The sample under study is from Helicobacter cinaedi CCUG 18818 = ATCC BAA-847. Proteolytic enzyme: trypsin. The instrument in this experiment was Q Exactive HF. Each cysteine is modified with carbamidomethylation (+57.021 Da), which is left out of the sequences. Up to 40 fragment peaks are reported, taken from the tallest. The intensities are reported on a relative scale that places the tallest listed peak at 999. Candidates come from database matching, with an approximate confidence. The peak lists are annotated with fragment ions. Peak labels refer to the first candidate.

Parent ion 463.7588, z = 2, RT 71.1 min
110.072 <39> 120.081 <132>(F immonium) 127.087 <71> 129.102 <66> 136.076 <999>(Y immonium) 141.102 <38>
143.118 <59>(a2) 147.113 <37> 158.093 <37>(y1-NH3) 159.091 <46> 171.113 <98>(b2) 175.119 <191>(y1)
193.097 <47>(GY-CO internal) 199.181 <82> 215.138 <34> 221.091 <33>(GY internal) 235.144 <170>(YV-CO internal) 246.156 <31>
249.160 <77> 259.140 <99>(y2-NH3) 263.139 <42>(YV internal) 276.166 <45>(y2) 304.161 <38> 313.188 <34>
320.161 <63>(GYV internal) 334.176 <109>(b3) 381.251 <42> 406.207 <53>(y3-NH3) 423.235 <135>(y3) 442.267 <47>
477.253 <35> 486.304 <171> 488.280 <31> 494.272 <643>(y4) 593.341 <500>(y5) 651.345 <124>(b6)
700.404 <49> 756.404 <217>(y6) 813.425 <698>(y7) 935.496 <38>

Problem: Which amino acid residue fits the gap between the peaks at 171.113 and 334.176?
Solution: Gap: 163.063 | Match: tyrosine (Y) | Residue mass: 163.063

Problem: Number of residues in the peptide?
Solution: A total of 8 residues.

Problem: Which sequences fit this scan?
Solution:
#1 LGYVAFTR (99%)

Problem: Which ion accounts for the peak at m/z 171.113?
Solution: The peak at m/z 171.113 is assigned to b2, which represents the first 2 residues (LG), charge 1+.

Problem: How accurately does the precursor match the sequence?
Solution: By calculation the m/z is 463.7584, which means an error of +1.0 ppm.

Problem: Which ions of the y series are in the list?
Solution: y1, y2, y3, y4, y5, y6 and y7.